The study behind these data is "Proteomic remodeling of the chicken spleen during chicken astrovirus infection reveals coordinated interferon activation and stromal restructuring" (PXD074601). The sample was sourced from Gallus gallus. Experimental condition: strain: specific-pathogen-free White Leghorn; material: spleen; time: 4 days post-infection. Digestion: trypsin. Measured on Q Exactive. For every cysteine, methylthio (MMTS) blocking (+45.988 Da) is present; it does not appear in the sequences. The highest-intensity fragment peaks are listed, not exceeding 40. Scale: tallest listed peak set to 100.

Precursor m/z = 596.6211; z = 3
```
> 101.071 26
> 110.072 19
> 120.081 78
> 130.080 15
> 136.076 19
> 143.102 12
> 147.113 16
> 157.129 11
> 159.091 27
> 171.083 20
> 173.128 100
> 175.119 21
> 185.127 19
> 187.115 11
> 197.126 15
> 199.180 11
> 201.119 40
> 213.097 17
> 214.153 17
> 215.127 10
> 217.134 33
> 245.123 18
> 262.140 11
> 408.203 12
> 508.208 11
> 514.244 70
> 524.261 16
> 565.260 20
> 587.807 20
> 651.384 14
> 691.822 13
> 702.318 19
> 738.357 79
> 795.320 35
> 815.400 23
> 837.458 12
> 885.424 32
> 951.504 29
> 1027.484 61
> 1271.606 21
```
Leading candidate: SISTQPFPDLHCGALR
Confidence: 90%
Formula: C77H122N22O23S2
Calculated mass: 1786.8495 Da
Precursor mass error: -4.5 ppm
Share of listed intensity explained: 48%
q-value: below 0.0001
Measured neutral mass: 1786.841 Da
Labelled peaks: 101.071 Q immonium | 110.072 H immonium | 120.081 F immonium | 173.128 a2 | 175.119 y1 | 185.127 int AL | 408.203 y7²⁺ | 514.244 y9²⁺ | 565.260 y5 | 691.822 y12-NH3²⁺ | 702.318 y6 | 815.400 y7 | 1027.484 y9 | 1271.606 y11